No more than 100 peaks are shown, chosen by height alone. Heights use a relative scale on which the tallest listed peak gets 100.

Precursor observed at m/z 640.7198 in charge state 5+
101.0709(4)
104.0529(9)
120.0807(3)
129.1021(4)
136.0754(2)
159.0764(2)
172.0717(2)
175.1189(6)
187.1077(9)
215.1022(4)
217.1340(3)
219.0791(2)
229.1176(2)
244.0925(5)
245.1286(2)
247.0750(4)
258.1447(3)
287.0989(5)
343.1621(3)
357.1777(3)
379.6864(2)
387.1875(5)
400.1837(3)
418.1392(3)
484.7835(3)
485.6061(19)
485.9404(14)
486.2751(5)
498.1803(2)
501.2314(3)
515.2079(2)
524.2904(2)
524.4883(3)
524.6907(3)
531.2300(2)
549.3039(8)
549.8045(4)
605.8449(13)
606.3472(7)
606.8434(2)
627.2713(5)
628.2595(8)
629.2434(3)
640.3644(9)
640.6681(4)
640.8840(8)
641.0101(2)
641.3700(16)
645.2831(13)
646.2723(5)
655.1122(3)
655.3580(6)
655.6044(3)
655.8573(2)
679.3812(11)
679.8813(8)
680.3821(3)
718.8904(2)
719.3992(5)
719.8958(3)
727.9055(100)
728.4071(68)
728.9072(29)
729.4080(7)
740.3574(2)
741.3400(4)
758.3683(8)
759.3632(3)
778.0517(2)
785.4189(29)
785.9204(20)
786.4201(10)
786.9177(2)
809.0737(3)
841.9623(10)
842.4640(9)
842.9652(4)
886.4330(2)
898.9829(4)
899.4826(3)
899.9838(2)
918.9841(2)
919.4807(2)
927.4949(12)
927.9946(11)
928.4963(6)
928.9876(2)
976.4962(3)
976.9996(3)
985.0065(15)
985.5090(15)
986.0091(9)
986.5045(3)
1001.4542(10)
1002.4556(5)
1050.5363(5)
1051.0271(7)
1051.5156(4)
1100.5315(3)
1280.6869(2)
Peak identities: 175.1189 y1, 484.7835 y8^2, 549.3039 y9^2, 605.8449 y10^2, 679.3812 y11^2, 727.9055 y12^2, 485.6061 y12^3, 785.4189 y13^2, 841.9623 y14^2, 898.9829 y15^2, 927.4949 y16^2, 985.0065 y17^2, 1050.5363 y18^2, 159.0764 b2, 258.1447 b3, 387.1875 b4, 645.2831 b7, 758.3683 b8, 886.4330 b9, 1001.4542 b10, 1100.5315 b11, 719.3992 y12-17^2, 918.9841 y16-17^2, 976.4962 y17-17^2, 627.2713 b7-18, 628.2595 b7-17, 740.3574 b8-18, 741.3400 b8-17, 172.0717 int(GN), 187.1077 int(DV-28), 215.1022 int(DV), 217.1340 int(PF-28), 219.0791 int(MD-28), 229.1176 int(VE), 244.0925 int(QD), 245.1286 int(PF), 247.0750 int(MD), 287.0989 int(DGN), 343.1621 int(QDV), 357.1777 int(IQD), 400.1837 int(DGNL), 418.1392 int(MDGN), 101.0709 imm. Q, 104.0529 imm. M, 120.0807 imm. F, 485.9404 y12^3 isotope, 486.2751 y12^3 2nd isotope, 549.8045 y9^2 isotope, 606.3472 y10^2 isotope, 606.8434 y10^2 2nd isotope, 679.8813 y11^2 isotope, 680.3821 y11^2 2nd isotope, 719.8958 y12-17^2 isotope, 728.4071 y12^2 isotope, 728.9072 y12^2 2nd isotope, 729.4080 y12^2 3rd isotope, 785.9204 y13^2 isotope, 786.4201 y13^2 2nd isotope, 786.9177 y13^2 3rd isotope, 842.4640 y14^2 isotope, 842.9652 y14^2 2nd isotope, 899.4826 y15^2 isotope, 899.9838 y15^2 2nd isotope, 919.4807 y16-17^2 isotope, 927.9946 y16^2 isotope, 928.4963 y16^2 2nd isotope, 976.9996 y17-17^2 isotope, 985.5090 y17^2 isotope, 986.0091 y17^2 2nd isotope, 986.5045 y17^2 3rd isotope, 1002.4556 b10 isotope
Likeliest peptide: TGVESGNIQDVMDGNLDPFIEAMLRGHKR
How sure: almost certain
Molecular formula: C135H219N41O45S2; Monoisotopic mass: 3198.5550 Da; Explained intensity: 85%; Bonds covered: 19 of 28; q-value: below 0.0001; Protein match: Peptide chain release factor 2 (prfB, B2UMD9); Protein positions: 299-327; Organism: Akkermansia muciniphila; Precursor neutral mass: 3198.563 Da

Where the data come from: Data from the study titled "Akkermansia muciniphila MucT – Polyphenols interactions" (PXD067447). Sample species: Akkermansia muciniphila ATCC BAA-835. Recorded for this sample: strain: MucT (ATCC BAA-835); material: cells; medium: basal medium; treatment: vehicle control; time: 21 h. Digested with trypsin. Fragmentation: HCD; instrument: Orbitrap Exploris 480.